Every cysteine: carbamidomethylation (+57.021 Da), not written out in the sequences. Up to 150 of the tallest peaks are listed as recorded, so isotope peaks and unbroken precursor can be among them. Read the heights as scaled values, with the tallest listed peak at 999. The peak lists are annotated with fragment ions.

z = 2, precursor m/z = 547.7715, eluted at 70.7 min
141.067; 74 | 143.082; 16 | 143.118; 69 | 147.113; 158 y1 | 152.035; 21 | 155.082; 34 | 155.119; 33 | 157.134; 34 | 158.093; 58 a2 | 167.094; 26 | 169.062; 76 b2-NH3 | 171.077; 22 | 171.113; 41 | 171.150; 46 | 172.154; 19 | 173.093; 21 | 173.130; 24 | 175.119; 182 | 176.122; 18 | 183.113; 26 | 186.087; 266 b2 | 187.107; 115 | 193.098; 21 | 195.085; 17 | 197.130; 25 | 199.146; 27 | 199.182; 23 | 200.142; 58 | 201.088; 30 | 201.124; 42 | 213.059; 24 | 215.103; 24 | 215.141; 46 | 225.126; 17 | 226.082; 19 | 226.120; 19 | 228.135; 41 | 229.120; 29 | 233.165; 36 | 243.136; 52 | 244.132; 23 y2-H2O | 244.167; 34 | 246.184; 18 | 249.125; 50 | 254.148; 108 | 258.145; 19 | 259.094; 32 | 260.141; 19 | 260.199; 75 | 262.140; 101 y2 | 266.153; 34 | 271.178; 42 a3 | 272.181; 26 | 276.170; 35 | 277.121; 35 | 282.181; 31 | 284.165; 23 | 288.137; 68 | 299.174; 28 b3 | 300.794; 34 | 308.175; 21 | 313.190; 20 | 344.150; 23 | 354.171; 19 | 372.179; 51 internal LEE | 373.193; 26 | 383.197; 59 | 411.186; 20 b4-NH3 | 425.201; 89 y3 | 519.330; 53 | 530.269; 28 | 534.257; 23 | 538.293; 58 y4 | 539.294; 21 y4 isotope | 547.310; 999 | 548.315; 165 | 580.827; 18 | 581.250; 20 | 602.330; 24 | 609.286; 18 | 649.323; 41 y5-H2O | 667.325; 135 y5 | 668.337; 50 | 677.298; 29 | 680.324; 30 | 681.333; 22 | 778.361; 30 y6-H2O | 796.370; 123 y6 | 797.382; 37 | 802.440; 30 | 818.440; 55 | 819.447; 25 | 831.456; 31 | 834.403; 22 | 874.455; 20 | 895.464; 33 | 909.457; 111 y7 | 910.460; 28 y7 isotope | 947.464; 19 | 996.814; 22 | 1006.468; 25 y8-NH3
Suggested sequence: ANLEELYDK
Est. probability: 99%
Chemical formula: C48H75N11O18; Calculated monoisotopic mass: 1093.5292 Da; Error: -0.6 ppm; Matched intensity: 27%; Organism: Rattus norvegicus; Observed mass: 1093.528 Da; Order not shown by the fragments: A1-N2

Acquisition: The sample originates from Rattus norvegicus. The protease used was trypsin. Run on Q Exactive, fragmented with HCD.